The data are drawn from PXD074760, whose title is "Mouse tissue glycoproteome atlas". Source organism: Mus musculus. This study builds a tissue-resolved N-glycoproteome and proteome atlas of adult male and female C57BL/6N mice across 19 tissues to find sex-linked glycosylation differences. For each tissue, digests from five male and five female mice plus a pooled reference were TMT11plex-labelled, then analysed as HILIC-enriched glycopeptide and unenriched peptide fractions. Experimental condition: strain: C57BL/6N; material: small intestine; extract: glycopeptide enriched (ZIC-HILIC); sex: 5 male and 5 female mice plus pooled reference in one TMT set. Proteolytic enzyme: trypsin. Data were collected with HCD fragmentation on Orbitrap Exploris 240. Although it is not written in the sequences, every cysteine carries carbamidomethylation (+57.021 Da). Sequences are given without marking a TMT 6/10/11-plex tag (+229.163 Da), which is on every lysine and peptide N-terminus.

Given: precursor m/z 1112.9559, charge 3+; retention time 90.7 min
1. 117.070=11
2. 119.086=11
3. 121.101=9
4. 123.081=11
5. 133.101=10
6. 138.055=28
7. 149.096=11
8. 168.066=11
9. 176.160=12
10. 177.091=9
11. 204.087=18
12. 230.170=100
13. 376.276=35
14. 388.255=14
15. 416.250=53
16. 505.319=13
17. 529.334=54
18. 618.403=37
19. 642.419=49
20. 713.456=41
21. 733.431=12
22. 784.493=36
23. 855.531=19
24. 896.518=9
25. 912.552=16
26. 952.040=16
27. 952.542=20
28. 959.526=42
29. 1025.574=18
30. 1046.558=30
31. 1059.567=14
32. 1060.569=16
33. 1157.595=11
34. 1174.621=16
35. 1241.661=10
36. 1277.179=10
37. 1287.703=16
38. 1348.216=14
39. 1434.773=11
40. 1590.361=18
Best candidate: WLLAAAGVEFEEKFIQSPEDLEK, probability 99%
Mods: only the fixed ones
Calculated monoisotopic mass: 3335.8262 Da
Mass error: +5.9 ppm
Explained intensity: 79%
Backbone bonds with an ion: 17 of 22
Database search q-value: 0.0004
Observed mass: 3335.846 Da
Peak annotations: 230.170 = intact tag | 376.276 = y1 | 388.255 = a1 | 416.250 = b1 | 505.319 = y2 | 529.334 = b2 | 618.403 = y3 | 642.419 = b3 | 713.456 = b4 | 733.431 = y4 | 784.493 = b5 | 855.531 = b6 | 896.518 = y11 2+ | 912.552 = b7 | 952.040 = b13 2+ | 952.542 = b13 2+ M+1 | 959.526 = y6 | 1025.574 = b14 2+ | 1046.558 = y7 | 1157.595 = y8-NH3 | 1174.621 = y8 | 1241.661 = y17 2+ | 1277.179 = y18 2+ | 1287.703 = y9 | 1348.216 = y20 2+ | 1434.773 = y10